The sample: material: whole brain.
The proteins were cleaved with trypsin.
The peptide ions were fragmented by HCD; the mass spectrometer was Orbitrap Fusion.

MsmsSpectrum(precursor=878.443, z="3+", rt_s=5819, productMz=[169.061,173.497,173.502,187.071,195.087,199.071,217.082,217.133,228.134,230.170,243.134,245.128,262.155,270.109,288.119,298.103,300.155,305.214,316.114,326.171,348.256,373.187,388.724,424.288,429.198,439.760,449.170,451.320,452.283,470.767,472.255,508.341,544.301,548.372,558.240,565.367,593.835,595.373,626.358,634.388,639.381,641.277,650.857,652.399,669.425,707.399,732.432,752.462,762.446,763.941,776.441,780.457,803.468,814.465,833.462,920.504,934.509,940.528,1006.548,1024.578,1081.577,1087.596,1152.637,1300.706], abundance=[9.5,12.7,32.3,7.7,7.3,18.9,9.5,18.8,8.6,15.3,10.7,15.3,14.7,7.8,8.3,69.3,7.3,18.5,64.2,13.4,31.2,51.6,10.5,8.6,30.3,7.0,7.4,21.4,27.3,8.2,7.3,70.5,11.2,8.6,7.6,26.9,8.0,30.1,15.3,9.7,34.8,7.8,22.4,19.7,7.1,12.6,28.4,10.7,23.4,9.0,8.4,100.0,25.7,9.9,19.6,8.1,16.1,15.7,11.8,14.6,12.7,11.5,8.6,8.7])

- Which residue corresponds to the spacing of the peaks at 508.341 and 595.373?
  The residue matching the gap of 87.032 is serine (S), residue mass 87.032.

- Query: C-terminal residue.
  K, lysine.

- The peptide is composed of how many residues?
  21 residues long.

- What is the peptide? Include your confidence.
  (+42.01)-GSELETAM(+15.99)ETLINVFHAHSGK(+304.21) (99%)

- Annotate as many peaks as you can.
  b(2)-H2O+ (169.061); b(2)+ (187.071); SE-H2O internal (199.071); SE internal (217.082); IN internal (228.134); EL internal (243.134); a(3)+ (288.119); b(3)-H2O+ (298.103); cleaved tag (305.214); b(3)+ (316.114); b(4)+ (429.198); ETAM(+15.99) internal (449.170); y(1)+ (451.320); y(6)++ (470.767); y(2)+ (508.341); y(7)++ (544.301); b(5)+ (558.240); y(8)++ (593.835); y(3)+ (595.373); b(6)-H2O+ (641.277); y(9)++ (650.857); y(10)++ (707.399); y(4)+ (732.432); y(11)++ (763.941); y(5)+ (803.468); y(12)++ (814.465); y(6)+ (940.528); y(7)+ (1087.596); y(9)+ (1300.706)
Probable second peptide in the scan: (+304.21)-FLSQPFQVAEVFTGHMGK(+304.21), charge 3, m/z 877.81; its peaks: b(2)+ (565.367); y(3)+ (639.381); b(3)+ (652.399); y(4)+ (776.441); b(4)+ (780.457); y(5)+ (833.462); y(6)+ (934.509); b(6)+ (1024.578); y(7)+ (1081.577); b(7)+ (1152.637)